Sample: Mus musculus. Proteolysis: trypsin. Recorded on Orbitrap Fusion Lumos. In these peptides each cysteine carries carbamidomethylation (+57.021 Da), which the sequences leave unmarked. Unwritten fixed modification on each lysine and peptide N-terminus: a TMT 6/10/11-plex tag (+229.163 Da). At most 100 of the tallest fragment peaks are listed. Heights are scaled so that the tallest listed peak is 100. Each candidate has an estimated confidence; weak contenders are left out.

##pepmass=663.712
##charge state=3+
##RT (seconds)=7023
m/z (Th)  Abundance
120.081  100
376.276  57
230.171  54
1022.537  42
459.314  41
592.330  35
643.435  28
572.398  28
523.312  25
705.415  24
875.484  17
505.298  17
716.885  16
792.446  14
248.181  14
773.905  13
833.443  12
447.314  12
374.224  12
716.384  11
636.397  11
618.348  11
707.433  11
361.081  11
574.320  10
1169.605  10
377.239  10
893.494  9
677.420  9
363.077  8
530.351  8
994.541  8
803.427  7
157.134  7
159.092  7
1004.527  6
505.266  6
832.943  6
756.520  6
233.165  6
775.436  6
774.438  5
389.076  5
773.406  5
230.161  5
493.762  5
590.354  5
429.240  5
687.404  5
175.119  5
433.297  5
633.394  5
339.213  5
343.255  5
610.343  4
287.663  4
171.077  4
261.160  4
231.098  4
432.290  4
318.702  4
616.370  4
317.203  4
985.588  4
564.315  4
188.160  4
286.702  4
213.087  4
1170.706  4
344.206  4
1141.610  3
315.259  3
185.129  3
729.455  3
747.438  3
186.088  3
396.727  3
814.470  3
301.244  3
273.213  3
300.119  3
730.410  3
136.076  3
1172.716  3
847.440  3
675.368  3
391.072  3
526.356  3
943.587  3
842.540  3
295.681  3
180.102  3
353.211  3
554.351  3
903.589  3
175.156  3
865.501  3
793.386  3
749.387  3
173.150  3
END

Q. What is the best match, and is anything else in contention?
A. FQSISTEFLALM(+15.99)K, near certain, 99%

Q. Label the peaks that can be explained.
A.
| m/z | ion |
|---|---|
| 120.081 | Imm-F |
| 376.276 | y_1 |
| 230.171 | whole tag |
| 1022.537 | b_7 |
| 459.314 | y_2-CH4SO |
| 592.330 | b_3 |
| 643.435 | y_4-CH4SO |
| 572.398 | y_3-CH4SO |
| 523.312 | y_2 |
| 705.415 | b_4 |
| 875.484 | b_6-H2O |
| 505.298 | b_2 |
| 792.446 | b_5 |
| 636.397 | y_3 |
| 707.433 | y_4 |
| 574.320 | b_3-H2O |
| 1169.605 | b_8 |
| 377.239 | b_1 |
| 893.494 | b_6 |
| 677.420 | a_4 |
| 994.541 | a_7 |
| 157.134 | internal LA-CO |
| 1004.527 | b_7-H2O |
| 756.520 | y_5-CH4SO |
| 233.165 | internal FL-CO |
| 774.438 | b_5-H2O |
| 687.404 | b_4-H2O |
| 261.160 | internal FL |
| 231.098 | internal TE |
| 318.702 | y_3++ |
| 286.702 | y_3-CH4SO++ |
| 213.087 | internal TE-H2O |
| 1141.610 | a_8 |
| 185.129 | internal LA |
| 903.589 | y_6-CH4SO |
| 865.501 | a_6 |

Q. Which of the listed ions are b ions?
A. b1, b2, b3, b4, b5, b6, b7 and b8.

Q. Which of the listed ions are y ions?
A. y1, y2, y3 and y4.